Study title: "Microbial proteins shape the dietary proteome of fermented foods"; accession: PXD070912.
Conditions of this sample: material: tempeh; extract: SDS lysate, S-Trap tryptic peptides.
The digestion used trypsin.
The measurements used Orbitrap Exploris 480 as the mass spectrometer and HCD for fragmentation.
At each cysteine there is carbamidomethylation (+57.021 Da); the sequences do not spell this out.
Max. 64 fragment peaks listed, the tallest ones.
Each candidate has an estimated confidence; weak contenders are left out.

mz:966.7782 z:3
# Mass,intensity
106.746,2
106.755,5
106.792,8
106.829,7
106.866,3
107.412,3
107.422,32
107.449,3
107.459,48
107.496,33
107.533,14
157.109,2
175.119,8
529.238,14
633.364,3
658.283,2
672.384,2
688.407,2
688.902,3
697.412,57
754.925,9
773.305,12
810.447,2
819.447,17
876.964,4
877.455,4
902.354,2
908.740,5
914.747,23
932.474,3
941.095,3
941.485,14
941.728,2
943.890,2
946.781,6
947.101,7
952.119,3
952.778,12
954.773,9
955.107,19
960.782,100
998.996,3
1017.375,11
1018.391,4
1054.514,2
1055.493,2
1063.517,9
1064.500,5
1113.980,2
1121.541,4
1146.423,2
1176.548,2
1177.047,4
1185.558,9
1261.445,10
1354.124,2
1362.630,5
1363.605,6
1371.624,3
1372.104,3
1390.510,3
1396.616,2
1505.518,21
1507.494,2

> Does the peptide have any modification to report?
No modifications to list.

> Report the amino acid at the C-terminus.
R, that is, arginine.

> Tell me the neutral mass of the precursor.
2897.313 Da = 3 × (m/z − 1.00728).

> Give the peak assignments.
- 175.119: y1
- 672.384: y6
- 633.364: y11++
- 697.412: y12++
- 754.925: y13++
- 819.447: y14++
- 876.964: y15++
- 941.485: y16++
- 998.996: y17++
- 1063.517: y18++
- 1185.558: y20++
- 1371.624: y23++
- 914.747: y23+++
- 529.238: b4
- 658.283: b5
- 773.305: b6
- 902.354: b7
- 1017.375: b8
- 1146.423: b9
- 1261.445: b10
- 1390.510: b11
- 1505.518: b12
- 943.890: b15++
- 1113.980: b18++
- 1362.630: b23++
- 157.109: y1-H2O
- 688.407: y12-H2O++
- 688.902: y12-NH3++
- 810.447: y14-H2O++
- 932.474: y16-H2O++
- 1054.514: y18-H2O++
- 1176.548: y20-H2O++
- 1177.047: y20-NH3++
- 960.782: p-H2O+++

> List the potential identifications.
REQDEDEDEDEDKPRPSRPSQGKR 0.99